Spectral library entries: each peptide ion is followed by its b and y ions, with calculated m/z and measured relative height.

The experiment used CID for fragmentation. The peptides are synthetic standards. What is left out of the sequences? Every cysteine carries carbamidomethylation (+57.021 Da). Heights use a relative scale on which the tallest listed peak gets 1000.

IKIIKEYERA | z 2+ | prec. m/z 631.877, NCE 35
-----
242.186 / 225 b2;
246.156 / 72 y2;
334.156 / 3 y5^2;
355.270 / 425 b3;
363.250 / 1 b6^2;
375.199 / 52 y3;
398.203 / 122 y6^2;
454.745 / 59 y7^2;
468.354 / 222 b4;
509.303 / 6 b8^2;
511.287 / 502 y8^2;
538.262 / 335 y4;
575.335 / 602 y9^2;
587.353 / 272 b9^2;
596.449 / 587 b5;
667.305 / 812 y5;
725.492 / 76 b6;
795.400 / 968 y6;
888.555 / 28 b7;
908.484 / 1000 y7;
1017.598 / 75 b8;
1021.568 / 985 y8;
1149.663 / 10 y9
-----

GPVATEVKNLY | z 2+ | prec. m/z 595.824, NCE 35
-----
182.081 / 224 y1;
254.150 / 176 b3;
295.165 / 206 y2;
325.187 / 229 b4;
383.211 / 23 y6^2;
391.724 / 19 b8^2;
409.208 / 78 y3;
426.235 / 236 b5;
433.735 / 17 y7^2;
448.745 / 91 b9^2;
505.287 / 927 b10^2;
537.303 / 900 y4;
555.277 / 281 b6;
567.314 / 137 y10^2;
636.372 / 884 y5;
654.346 / 348 b7;
765.414 / 489 y6;
782.441 / 188 b8;
866.462 / 826 y7;
896.484 / 478 b9;
937.499 / 575 y8;
1009.568 / 1000 b10;
1036.567 / 72 y9
-----

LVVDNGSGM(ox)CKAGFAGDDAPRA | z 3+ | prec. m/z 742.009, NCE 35
-----
213.160 / 18 b2;
246.156 / 2 y2;
265.140 / 1 y5^2;
312.228 / 22 b3;
343.209 / 45 y3;
351.164 / 1 y7^2;
386.683 / 8 y8^2;
414.246 / 103 y4;
427.255 / 30 b4;
460.217 / 20 y9^2;
488.728 / 9 y10^2;
524.246 / 18 y11^2;
529.273 / 66 y5;
541.298 / 23 b5;
588.294 / 37 y12^2;
589.271 / 13 b11^2;
598.320 / 22 b6;
624.789 / 25 b12^2;
644.300 / 81 y6;
653.300 / 21 b13^2;
668.309 / 85 y13^2;
685.352 / 26 b7;
701.321 / 325 y7;
726.834 / 28 b14^2;
762.353 / 102 b15^2;
770.338 / 108 y15^2;
772.358 / 224 y8;
790.863 / 33 b16^2;
813.854 / 112 y16^2;
842.364 / 223 y17^2;
848.377 / 52 b17^2;
889.408 / 12 b9;
899.386 / 251 y18^2;
905.890 / 67 b18^2;
919.427 / 53 y9;
941.409 / 52 b19^2;
956.899 / 488 y19^2;
976.448 / 95 y10;
989.935 / 13 b20^2;
1006.433 / 1000 y20^2;
1047.485 / 42 y11;
1049.439 / 18 b10;
1055.968 / 13 y21^2;
1175.580 / 1 y12;
1177.534 / 9 b11;
1248.571 / 9 b12;
1305.593 / 9 b13;
1335.611 / 1 y13;
1452.661 / 3 b14;
1482.646 / 1 y14;
1580.720 / 1 b16
-----

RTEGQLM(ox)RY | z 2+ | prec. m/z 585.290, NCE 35
-----
182.081 / 47 y1;
222.614 / 3 b4^2;
258.156 / 111 b2;
338.182 / 82 y2;
343.185 / 102 b6^2;
387.199 / 966 b3;
392.195 / 9 y6^2;
416.703 / 15 b7^2;
444.220 / 63 b4;
456.716 / 16 y7^2;
485.218 / 140 y3;
494.753 / 1000 b8^2;
572.279 / 254 b5;
598.302 / 41 y4;
685.363 / 439 b6;
726.360 / 7 y5;
783.382 / 873 y6;
832.398 / 305 b7;
912.424 / 65 y7;
988.499 / 11 b8;
1013.472 / 269 y8
-----

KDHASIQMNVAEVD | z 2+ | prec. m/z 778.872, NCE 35
-----
233.113 / 8 y2;
244.129 / 15 b2;
362.156 / 16 y3;
381.188 / 18 b3;
433.193 / 24 y4;
452.225 / 27 b4;
513.245 / 18 b9^2;
532.261 / 55 y5;
539.257 / 29 b5;
562.779 / 52 b10^2;
598.298 / 109 b11^2;
646.304 / 210 y6;
652.341 / 123 b6;
657.311 / 44 y12^2;
662.819 / 740 b12^2;
712.354 / 1000 b13^2;
714.825 / 41 y13^2;
905.403 / 66 y8;
911.440 / 55 b8;
1018.487 / 23 y9;
1025.483 / 42 b9;
1105.519 / 6 y10;
1124.552 / 112 b10;
1176.557 / 7 y11;
1195.589 / 78 b11;
1313.615 / 21 y12;
1324.631 / 27 b12;
1428.642 / 12 y13
-----

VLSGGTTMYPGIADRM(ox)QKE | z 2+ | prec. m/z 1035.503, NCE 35
-----
300.192 / 2 b3;
357.213 / 6 b4;
404.214 / 23 y3;
414.235 / 14 b5;
515.282 / 25 b6;
532.264 / 12 y9^2;
551.249 / 33 y4;
616.330 / 65 b7;
662.322 / 40 y11^2;
707.350 / 253 y5;
747.371 / 105 b8;
760.382 / 43 b15^2;
778.366 / 55 y13^2;
822.377 / 88 y6;
833.900 / 24 b16^2;
857.400 / 105 y15^2;
885.911 / 118 y16^2;
893.415 / 280 y7;
897.929 / 278 b17^2;
910.434 / 191 b9;
929.427 / 520 y17^2;
961.977 / 306 b18^2;
985.969 / 174 y18^2;
1006.499 / 89 y8;
1007.487 / 68 b10;
1063.520 / 72 y9;
1064.508 / 47 b11;
1160.573 / 1000 y10;
1177.592 / 104 b12;
1248.629 / 51 b13;
1323.636 / 295 y11;
1363.656 / 76 b14;
1454.677 / 90 y12;
1519.757 / 31 b15;
1555.724 / 50 y13;
1666.793 / 27 b16;
1770.815 / 2 y16;
1794.851 / 29 b17;
1857.847 / 19 y17
-----

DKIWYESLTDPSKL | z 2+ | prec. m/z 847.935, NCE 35
-----
244.129 / 22 b2;
260.197 / 50 y2;
347.229 / 34 y3;
357.213 / 182 b3;
387.224 / 1 y7^2;
444.282 / 811 y4;
461.719 / 2 b7^2;
495.261 / 2 y9^2;
518.261 / 7 b8^2;
543.293 / 172 b4;
559.309 / 110 y5;
626.298 / 5 b10^2;
660.356 / 154 y6;
669.832 / 8 y11^2;
674.825 / 7 b11^2;
706.356 / 176 b5;
718.341 / 15 b12^2;
726.374 / 18 y12^2;
773.440 / 153 y7;
790.422 / 325 y13^2;
835.398 / 106 b6;
860.472 / 250 y8;
922.430 / 64 b7;
989.515 / 319 y9;
1035.515 / 166 b8;
1136.562 / 195 b9;
1152.578 / 521 y10;
1251.589 / 1000 b10;
1338.658 / 700 y11;
1348.642 / 11 b11;
1435.674 / 92 b12;
1451.742 / 264 y12;
1563.769 / 2 b13;
1579.837 / 1 y13
-----

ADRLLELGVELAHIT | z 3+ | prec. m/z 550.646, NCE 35
-----
187.071 / 2 b2;
233.150 / 58 y2;
277.668 / 8 y5^2;
285.174 / 2 b5^2;
342.190 / 41 y6^2;
343.172 / 6 b3;
349.695 / 16 b6^2;
370.208 / 248 y3;
391.724 / 125 y7^2;
406.237 / 112 b7^2;
420.235 / 62 y8^2;
434.748 / 211 b8^2;
441.246 / 462 y4;
456.257 / 11 b4;
476.777 / 96 y9^2;
484.282 / 705 b9^2;
541.298 / 19 y10^2;
548.803 / 1 b10^2;
554.330 / 13 y5;
569.341 / 38 b5;
605.346 / 652 b11^2;
640.864 / 454 b12^2;
654.382 / 3 y12^2;
683.372 / 569 y6;
698.383 / 100 b6;
709.394 / 589 b13^2;
732.433 / 6 y13^2;
765.936 / 1000 b14^2;
782.441 / 83 y7;
811.467 / 117 b7;
839.462 / 103 y8;
868.489 / 160 b8;
952.546 / 8 y9;
967.557 / 75 b9;
1081.589 / 2 y10;
1096.600 / 58 b10;
1209.684 / 1 b11;
1280.721 / 1 b12
-----

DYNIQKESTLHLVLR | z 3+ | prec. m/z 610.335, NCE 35
-----
175.119 / 38 y1;
194.139 / 6 y3^2;
279.098 / 176 b2;
288.203 / 103 y2;
319.211 / 416 y5^2;
375.753 / 115 y6^2;
381.693 / 33 b6^2;
387.271 / 380 y3;
393.140 / 322 b3;
426.277 / 48 y7^2;
446.214 / 64 b7^2;
469.793 / 391 y8^2;
500.355 / 1000 y4;
506.225 / 196 b4;
534.314 / 188 y9^2;
540.254 / 58 b9^2;
596.796 / 91 b10^2;
598.362 / 782 y10^2;
634.283 / 106 b5;
637.414 / 863 y5;
662.391 / 502 y11^2;
665.325 / 314 b11^2;
718.933 / 645 y12^2;
721.867 / 281 b12^2;
750.498 / 205 y6;
762.378 / 42 b6;
771.402 / 95 b13^2;
775.954 / 938 y13^2;
827.944 / 112 b14^2;
851.546 / 66 y7;
857.486 / 35 y14^2;
891.421 / 69 b7;
938.578 / 70 y8;
978.453 / 20 b8;
1067.621 / 78 y9;
1079.500 / 60 b9;
1192.584 / 132 b10;
1195.716 / 42 y10
-----

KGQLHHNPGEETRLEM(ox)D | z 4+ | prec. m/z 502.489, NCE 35
-----
186.124 / 5 b2;
214.137 / 2 b4^2;
272.481 / 3 b7^3;
281.080 / 610 y2;
282.666 / 90 b5^2;
340.158 / 9 y5^2;
351.196 / 66 b6^2;
366.853 / 17 b10^3;
390.681 / 128 y6^2;
410.123 / 1000 y3;
427.266 / 15 b4;
443.550 / 164 b12^3;
455.203 / 96 y7^2;
456.744 / 75 b8^2;
485.254 / 217 b9^2;
495.583 / 3 b13^3;
519.724 / 13 y8^2;
523.207 / 166 y4;
527.563 / 45 y13^3;
548.235 / 18 y9^2;
549.776 / 615 b10^2;
564.325 / 140 b5;
565.258 / 51 y14^3;
596.761 / 62 y10^2;
607.944 / 28 y15^3;
653.783 / 17 y11^2;
679.308 / 162 y5;
701.384 / 42 b6;
722.312 / 4 y12^2;
742.871 / 8 b13^2;
780.356 / 152 y6;
790.842 / 3 y13^2;
799.413 / 31 b14^2;
815.427 / 59 b7;
847.384 / 3 y14^2;
863.935 / 33 b15^2;
909.398 / 63 y7;
911.413 / 14 y15^2;
912.480 / 20 b8;
969.501 / 1 b9;
1038.441 / 12 y8;
1098.544 / 1 b10;
1192.515 / 1 y10;
1227.587 / 1 b11
-----

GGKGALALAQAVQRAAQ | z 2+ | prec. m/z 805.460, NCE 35
-----
243.145 / 3 b3;
289.151 / 1 y3;
300.167 / 6 b4;
370.227 / 7 b9^2;
371.204 / 33 b5;
434.256 / 3 b10^2;
436.241 / 1 y8^2;
445.252 / 58 y4;
484.288 / 71 b6;
519.309 / 3 b12^2;
528.301 / 3 y10^2;
555.325 / 114 b7;
573.310 / 73 y5;
583.338 / 10 b13^2;
620.362 / 3 y12^2;
661.389 / 127 b14^2;
668.409 / 133 b8;
672.379 / 89 y6;
684.391 / 12 y14^2;
696.907 / 222 b15^2;
732.426 / 1000 b16^2;
739.446 / 100 b9;
743.416 / 87 y7;
748.439 / 41 y15^2;
867.505 / 57 b10;
871.474 / 109 y8;
938.542 / 69 b11;
942.512 / 187 y9;
1037.610 / 83 b12;
1055.596 / 139 y10;
1126.633 / 116 y11;
1165.669 / 76 b13;
1239.717 / 39 y12;
1310.754 / 9 y13;
1321.770 / 8 b14;
1367.775 / 31 y14;
1392.807 / 10 b15;
1463.844 / 34 b16;
1495.870 / 1 y15
-----

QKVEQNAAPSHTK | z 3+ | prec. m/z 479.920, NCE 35
-----
147.113 / 47 y1;
236.629 / 4 y4^2;
243.140 / 26 b4^2;
248.160 / 38 y2;
257.161 / 44 b2;
285.156 / 177 y5^2;
320.674 / 75 y6^2;
356.193 / 105 y7^2;
356.229 / 105 b3;
364.190 / 29 b6^2;
385.219 / 24 y3;
399.709 / 300 b7^2;
413.214 / 62 y8^2;
435.227 / 212 b8^2;
472.251 / 239 y4;
477.244 / 2 y9^2;
485.272 / 17 b4;
527.270 / 50 b10^2;
541.765 / 110 y10^2;
569.304 / 1000 y5;
591.299 / 146 y11^2;
595.799 / 80 b11^2;
613.330 / 54 b5;
640.341 / 248 y6;
646.323 / 117 b12^2;
655.347 / 60 y12^2;
711.378 / 86 y7;
727.373 / 13 b6;
798.410 / 24 b7;
869.448 / 25 b8
-----